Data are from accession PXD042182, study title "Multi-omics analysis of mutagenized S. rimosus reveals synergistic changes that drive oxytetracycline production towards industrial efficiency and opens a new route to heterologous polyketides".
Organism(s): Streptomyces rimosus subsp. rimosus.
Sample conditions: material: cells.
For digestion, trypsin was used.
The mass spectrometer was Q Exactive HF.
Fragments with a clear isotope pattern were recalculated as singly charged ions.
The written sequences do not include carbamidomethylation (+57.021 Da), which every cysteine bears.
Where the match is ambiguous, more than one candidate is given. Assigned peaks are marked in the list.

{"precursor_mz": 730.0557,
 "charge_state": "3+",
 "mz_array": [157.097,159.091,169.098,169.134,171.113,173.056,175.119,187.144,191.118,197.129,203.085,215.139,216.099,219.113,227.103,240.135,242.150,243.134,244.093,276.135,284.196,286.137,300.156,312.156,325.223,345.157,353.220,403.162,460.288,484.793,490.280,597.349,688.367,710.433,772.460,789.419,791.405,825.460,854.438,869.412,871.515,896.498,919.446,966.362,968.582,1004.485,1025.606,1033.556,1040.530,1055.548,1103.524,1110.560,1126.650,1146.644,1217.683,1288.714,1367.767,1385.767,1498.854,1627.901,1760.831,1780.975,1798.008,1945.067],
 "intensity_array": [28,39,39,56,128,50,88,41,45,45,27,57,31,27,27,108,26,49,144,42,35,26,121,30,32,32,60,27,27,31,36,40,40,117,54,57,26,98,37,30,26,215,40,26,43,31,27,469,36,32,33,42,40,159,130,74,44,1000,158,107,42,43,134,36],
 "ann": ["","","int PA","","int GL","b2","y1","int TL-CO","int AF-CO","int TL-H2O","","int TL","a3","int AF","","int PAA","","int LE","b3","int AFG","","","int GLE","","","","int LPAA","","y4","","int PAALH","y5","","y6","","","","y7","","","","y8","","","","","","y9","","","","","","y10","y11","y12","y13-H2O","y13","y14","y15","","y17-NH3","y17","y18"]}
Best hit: GDAFGLELPAALHADLHTLAR
Reliability: 0.99
Modified residues: none; Elemental formula: C98H154N28O29; Theoretical neutral mass: 2187.1437 Da; Cleavages seen: 16 of 20; Protein: Tyrocidine synthase 3 (tycC3, A0ABY3YY77); Species: Streptomyces rimosus; Observed mass: 2187.145 Da